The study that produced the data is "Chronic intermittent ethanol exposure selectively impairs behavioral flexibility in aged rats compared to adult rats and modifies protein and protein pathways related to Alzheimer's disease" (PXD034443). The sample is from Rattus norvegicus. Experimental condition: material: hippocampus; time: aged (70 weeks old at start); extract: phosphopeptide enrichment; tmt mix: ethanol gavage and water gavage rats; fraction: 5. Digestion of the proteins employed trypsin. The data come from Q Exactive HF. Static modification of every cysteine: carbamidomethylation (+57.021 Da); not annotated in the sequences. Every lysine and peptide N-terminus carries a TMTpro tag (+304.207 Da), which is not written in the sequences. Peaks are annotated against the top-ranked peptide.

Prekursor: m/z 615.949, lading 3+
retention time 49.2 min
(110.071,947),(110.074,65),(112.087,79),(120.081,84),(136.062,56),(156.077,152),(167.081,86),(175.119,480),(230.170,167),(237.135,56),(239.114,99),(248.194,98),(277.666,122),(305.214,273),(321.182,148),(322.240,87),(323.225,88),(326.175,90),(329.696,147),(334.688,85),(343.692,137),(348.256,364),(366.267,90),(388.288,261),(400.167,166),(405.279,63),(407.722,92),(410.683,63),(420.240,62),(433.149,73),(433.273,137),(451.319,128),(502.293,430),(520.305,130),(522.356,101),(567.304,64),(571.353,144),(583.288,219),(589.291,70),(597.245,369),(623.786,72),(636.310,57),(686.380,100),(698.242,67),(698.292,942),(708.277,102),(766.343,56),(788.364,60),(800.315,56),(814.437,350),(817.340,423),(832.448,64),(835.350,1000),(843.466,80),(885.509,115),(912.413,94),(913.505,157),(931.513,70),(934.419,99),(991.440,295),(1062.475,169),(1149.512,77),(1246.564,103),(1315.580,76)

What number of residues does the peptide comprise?
13 residues long.

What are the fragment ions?
mz,ion
835.350,y6
110.071,imm(H)
698.292,y5
175.119,y1
502.293,b2-98
817.340,y6-18
597.245,y4
814.437,b6-98
991.440,y8
305.214,cleaved tag
583.288,precursor-98^3+
1062.475,y9
913.505,b7-98
433.273,b1
1246.564,y11
686.380,b4-98
239.114,int HT
934.419,y7
912.413,b6
120.081,imm(F)
112.087,imm(R-17)
1149.512,y10
1315.580,y12-98
433.149,y3-17
623.786,y11^2+
405.279,a1
766.343,b4-18
237.135,int VH

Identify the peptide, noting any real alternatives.
QS[+79.9663]PSAGVHTFCDR
ID confidence: 0.98

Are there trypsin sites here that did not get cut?
No missed cleavages.

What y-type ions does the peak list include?
y1, y4, y5, y6, y7, y8, y9, y10 and y11.

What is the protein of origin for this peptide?
WD and tetratricopeptide repeats protein 1 (Wdtc1, A6ISW4), residues 226 to 238.

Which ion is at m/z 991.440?
The ion y8 gives the peak at m/z 991.440; it corresponds to the last 8 residues (GVHTFCDR), charge 1+.